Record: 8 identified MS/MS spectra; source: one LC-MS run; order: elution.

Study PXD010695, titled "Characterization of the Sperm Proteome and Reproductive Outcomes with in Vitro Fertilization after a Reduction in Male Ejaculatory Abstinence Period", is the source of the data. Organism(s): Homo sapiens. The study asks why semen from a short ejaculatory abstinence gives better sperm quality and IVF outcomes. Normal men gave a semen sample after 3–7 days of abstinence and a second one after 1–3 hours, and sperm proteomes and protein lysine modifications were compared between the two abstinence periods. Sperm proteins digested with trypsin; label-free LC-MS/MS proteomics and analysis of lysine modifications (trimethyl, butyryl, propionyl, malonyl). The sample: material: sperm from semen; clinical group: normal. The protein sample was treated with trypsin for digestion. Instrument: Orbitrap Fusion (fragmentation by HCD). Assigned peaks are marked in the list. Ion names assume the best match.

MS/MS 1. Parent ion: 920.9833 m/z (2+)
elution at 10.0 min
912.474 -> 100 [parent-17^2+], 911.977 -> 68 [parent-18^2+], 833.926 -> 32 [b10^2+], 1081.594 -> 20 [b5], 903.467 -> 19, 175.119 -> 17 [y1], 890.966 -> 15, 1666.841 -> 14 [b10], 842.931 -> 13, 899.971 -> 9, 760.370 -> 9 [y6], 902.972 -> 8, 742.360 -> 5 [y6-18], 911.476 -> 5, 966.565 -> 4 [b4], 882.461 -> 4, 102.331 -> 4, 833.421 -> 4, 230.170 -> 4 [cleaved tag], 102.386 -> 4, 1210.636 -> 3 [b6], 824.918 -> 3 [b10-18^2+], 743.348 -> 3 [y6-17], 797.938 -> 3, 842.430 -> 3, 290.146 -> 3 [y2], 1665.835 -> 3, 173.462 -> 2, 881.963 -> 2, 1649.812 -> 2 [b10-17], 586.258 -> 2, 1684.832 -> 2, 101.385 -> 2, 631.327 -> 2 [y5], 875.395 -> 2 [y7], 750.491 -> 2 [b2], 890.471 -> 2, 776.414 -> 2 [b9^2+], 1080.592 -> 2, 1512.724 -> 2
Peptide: [TMT6plex]-YK[TMT6plex]SEDEANRDR (99%)
Precursor error: +2.2 ppm

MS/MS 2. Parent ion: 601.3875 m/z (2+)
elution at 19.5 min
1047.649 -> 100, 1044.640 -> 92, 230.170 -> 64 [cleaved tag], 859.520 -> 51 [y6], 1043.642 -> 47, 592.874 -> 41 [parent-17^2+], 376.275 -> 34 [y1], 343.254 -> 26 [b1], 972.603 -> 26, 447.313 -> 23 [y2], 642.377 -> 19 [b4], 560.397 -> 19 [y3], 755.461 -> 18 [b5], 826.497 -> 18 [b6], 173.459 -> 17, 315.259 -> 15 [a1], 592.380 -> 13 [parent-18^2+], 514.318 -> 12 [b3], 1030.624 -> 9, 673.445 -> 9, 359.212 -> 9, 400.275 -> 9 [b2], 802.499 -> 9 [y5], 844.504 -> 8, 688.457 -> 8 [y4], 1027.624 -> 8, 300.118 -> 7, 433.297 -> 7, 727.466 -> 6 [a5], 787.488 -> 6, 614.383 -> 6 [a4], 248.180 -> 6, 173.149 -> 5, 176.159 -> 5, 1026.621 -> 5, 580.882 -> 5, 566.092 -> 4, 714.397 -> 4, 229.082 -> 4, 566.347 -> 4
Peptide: [TMT6plex]-LGNQLAK[TMT6plex] (99%)
Precursor error: +0.7 ppm

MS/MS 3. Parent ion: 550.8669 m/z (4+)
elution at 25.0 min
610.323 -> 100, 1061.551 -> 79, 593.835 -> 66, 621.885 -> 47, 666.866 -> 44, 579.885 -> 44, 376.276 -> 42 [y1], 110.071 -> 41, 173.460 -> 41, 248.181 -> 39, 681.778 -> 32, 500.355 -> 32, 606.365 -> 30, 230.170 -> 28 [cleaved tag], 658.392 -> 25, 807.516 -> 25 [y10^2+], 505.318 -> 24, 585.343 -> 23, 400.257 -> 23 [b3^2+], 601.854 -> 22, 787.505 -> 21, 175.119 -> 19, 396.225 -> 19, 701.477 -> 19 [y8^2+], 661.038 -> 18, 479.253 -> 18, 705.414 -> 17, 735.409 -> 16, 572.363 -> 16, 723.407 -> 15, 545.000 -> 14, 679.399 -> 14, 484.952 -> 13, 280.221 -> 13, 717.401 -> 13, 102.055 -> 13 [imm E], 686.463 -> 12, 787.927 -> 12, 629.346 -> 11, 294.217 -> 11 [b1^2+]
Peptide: [TMT6plex]-K[TMT6plex]PDITK[TMT6plex]VELLK[TMT6plex] (90%)
Precursor error: +0.3 ppm

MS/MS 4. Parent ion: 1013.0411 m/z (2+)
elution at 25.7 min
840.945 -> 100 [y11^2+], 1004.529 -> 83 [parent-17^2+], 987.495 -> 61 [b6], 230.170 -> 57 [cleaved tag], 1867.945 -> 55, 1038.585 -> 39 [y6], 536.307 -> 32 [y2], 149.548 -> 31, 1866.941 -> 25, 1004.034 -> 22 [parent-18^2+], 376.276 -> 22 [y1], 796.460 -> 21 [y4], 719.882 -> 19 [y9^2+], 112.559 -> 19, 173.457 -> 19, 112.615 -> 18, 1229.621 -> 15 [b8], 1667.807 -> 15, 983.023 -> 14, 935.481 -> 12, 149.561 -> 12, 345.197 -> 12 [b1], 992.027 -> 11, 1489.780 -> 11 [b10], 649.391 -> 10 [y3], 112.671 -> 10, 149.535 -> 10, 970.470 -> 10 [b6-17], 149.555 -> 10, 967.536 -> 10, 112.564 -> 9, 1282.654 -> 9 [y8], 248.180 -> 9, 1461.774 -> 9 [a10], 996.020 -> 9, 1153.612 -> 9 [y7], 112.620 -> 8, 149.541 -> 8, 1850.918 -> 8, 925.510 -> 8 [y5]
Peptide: [TMT6plex]-DIEREDIEFIC[Carbamidomethyl]K[TMT6plex] (99%)
Precursor error: +1.1 ppm

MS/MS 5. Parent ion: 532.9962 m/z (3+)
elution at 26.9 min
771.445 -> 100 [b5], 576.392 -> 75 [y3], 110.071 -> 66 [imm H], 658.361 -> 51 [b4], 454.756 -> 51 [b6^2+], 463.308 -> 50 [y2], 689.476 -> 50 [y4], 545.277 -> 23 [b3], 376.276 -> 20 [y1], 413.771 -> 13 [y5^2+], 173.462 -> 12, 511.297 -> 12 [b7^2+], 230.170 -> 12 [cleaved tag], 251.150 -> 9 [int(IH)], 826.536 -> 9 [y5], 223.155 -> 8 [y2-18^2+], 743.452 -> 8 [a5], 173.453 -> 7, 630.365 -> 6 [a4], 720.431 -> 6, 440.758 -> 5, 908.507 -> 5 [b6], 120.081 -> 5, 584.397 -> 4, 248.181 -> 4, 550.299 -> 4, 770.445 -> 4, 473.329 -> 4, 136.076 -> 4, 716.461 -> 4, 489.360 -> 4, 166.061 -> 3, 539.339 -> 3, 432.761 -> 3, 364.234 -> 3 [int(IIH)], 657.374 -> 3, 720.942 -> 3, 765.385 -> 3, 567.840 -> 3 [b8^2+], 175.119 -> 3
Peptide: [TMT6plex]-EGEIIHLISK[TMT6plex] (99%)
Precursor error: +1.0 ppm

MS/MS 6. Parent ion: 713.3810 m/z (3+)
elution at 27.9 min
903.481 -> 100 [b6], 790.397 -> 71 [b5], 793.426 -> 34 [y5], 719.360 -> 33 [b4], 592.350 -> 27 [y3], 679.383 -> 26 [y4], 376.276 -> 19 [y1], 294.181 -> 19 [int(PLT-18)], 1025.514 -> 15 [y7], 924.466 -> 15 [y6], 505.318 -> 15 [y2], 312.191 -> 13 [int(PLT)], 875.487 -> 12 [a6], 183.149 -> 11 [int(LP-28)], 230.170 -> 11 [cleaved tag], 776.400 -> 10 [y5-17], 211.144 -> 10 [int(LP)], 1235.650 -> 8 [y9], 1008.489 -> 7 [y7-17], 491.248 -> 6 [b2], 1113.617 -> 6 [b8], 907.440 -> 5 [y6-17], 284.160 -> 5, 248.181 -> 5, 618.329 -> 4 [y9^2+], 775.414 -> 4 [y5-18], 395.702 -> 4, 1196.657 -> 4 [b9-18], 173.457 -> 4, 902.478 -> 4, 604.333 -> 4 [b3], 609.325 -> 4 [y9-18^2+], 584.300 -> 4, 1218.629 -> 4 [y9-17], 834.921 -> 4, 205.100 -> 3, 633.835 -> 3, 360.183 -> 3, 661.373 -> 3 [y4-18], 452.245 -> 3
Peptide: [TMT6plex]-TC[Carbamidomethyl]IDALPLTMNSSEK[TMT6plex] (99%)
Precursor error: +2.2 ppm

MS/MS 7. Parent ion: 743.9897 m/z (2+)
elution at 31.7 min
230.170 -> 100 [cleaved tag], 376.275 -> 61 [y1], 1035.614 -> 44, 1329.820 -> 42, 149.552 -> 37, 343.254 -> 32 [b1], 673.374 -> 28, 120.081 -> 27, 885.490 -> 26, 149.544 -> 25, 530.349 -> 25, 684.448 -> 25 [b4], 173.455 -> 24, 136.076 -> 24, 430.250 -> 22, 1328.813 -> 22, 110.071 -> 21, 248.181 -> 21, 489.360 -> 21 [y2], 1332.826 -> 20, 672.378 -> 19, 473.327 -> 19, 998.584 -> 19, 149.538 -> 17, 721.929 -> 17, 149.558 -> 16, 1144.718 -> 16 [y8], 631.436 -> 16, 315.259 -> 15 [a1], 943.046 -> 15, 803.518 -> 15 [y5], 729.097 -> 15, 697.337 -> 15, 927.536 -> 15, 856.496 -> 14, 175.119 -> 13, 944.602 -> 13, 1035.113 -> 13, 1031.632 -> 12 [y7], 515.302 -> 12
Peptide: [TMT6plex]-ILLDSVQLK[TMT6plex] (90%)
Precursor error: +7.6 ppm

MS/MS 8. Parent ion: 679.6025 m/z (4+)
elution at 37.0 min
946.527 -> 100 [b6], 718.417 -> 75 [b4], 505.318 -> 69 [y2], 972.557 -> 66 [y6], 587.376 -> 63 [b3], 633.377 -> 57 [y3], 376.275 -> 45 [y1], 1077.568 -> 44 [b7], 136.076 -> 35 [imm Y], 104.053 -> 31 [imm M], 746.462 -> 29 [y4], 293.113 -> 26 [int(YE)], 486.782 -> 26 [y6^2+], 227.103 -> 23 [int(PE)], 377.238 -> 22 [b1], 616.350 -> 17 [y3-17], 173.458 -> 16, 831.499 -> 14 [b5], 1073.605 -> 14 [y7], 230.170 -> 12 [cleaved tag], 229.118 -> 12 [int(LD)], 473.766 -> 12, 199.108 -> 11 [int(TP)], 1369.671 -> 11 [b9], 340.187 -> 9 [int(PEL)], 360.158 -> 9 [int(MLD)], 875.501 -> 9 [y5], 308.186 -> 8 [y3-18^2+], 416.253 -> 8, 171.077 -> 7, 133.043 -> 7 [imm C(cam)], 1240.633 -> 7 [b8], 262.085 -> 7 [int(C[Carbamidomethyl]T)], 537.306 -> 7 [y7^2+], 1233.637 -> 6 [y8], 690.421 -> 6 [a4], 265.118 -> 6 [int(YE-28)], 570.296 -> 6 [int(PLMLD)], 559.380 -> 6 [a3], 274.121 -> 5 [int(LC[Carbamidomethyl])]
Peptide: [TMT6plex]-FPLMLDMYELC[Carbamidomethyl]TPELQEK[TMT6plex] (99%)
Precursor error: +1.2 ppm